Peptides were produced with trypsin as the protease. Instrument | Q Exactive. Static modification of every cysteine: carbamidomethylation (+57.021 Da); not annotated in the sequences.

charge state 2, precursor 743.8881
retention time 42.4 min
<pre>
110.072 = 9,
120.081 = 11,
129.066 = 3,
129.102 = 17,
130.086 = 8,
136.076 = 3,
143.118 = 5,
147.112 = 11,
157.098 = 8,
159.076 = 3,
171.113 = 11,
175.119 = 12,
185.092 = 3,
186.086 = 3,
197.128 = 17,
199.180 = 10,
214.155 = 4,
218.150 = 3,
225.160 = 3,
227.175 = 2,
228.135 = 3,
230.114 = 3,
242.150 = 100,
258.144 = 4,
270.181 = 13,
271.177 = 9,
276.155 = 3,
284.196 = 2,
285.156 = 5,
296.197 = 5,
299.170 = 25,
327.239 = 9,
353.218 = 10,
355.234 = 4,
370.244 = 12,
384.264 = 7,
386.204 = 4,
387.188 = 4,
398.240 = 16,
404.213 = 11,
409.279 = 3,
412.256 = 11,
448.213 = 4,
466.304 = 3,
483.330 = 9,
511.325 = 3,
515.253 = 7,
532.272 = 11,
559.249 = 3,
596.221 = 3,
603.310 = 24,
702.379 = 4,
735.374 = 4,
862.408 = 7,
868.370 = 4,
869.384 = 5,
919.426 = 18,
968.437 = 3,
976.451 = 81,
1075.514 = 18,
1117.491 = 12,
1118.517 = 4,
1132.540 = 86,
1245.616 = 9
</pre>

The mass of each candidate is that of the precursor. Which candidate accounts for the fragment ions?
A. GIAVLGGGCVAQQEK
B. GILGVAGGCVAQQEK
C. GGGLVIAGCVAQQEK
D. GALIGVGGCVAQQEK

Candidate D. b and y ions matched: 13 for A, 12 for B, 9 for C and 17 for D.

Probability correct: 0.99
Annotated peaks:
129.066  b_2+
129.102  y_1-H2O+
130.086  y_1-NH3+
143.118  int IG-CO
147.112  y_1+
157.098  int GV
171.113  int IG
199.180  int LI-CO
214.155  a_3+
227.175  int LI
242.150  b_3+
258.144  y_2-H2O+
270.181  int IGV
276.155  y_2+
284.196  int LIG
299.170  int VAQ
327.239  a_4+
355.234  b_4+
386.204  y_3-H2O+
387.188  y_3-NH3+
404.213  y_3+
412.256  b_5+
483.330  a_6+
511.325  b_6+
532.272  y_4+
603.310  y_5+
702.379  y_6+
735.374  precursor-NH3++
862.408  y_7+
919.426  y_8+
976.451  y_9+
1075.514  y_10+
1132.540  y_11+
1245.616  y_12+